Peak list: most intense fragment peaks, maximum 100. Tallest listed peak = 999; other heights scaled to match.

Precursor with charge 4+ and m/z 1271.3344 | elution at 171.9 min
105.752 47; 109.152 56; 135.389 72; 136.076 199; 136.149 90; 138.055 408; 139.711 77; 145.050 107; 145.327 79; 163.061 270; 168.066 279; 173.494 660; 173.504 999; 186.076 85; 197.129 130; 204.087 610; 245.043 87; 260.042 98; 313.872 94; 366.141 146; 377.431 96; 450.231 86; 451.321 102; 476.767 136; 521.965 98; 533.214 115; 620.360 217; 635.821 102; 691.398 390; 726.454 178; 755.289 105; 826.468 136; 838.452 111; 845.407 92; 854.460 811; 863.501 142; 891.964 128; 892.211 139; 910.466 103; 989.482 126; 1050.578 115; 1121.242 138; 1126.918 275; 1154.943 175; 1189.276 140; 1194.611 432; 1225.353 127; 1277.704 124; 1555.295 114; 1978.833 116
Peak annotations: y1 (451.321), y3 (726.454), y4 (863.501), b3 (620.360), b4 (691.398), b5 (854.460), b7 (1050.578), b9 (1277.704), a5 (826.468), HexNAc fragment (138.055), HexNAc-2H2O (168.066), HexNAc-H2O (186.076), HexNAc (204.087), HexHexNAc (366.141), Y0^3 (1126.918), Y1^3 (1194.611), internal PV (197.129), imm. Y (136.076)
Interpretation: [TMTpro]-SLDAYPVLNQAQAMEN[Glycan:HexNAc2Hex8]HTEVHFQK[TMTpro] picked at isotope +1
Conf.: highly likely, 90%
Calculated monoisotopic mass: 5080.3137 Da
Bond coverage: 8 of 23
Protein: Integrin alpha-3 (Itga3, Q62470)
Measured neutral mass: 5081.308 Da (M+1 peak)

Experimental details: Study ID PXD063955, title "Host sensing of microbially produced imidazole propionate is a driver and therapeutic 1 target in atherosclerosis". Organism(s): Mus musculus. The digestion used trypsin. Acquisition: HCD on Orbitrap Fusion.